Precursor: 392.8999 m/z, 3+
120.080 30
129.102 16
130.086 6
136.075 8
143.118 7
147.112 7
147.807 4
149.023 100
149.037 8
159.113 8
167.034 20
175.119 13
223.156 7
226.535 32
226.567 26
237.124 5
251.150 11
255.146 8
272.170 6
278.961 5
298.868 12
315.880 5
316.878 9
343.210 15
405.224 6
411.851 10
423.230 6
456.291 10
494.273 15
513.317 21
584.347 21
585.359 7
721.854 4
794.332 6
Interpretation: HIATAVAGLAPR (prob. 99%)
Precursor error: +0.3 ppm
Matched intensity: 29%
Cleavages seen: 9 of 11
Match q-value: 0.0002
Source protein: 3-ketoacyl-CoA thiolase (FOMPIDRAFT_1059682, S8FTH8)
Residues: 300-311
Ion assignments:
* 175.119 = y1
* 223.156 = a2
* 251.150 = b2
* 255.146 = y2-NH3
* 272.170 = y2
* 343.210 = y3
* 405.224 = b4-H2O
* 423.230 = b4
* 456.291 = y4
* 494.273 = b5
* 513.317 = y5
* 584.347 = y6

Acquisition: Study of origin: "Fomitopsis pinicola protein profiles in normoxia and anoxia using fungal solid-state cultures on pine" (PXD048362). The biological material was derived from Fomitopsis pinicola. Enzyme: trypsin. Instrument used: Orbitrap Exploris 480.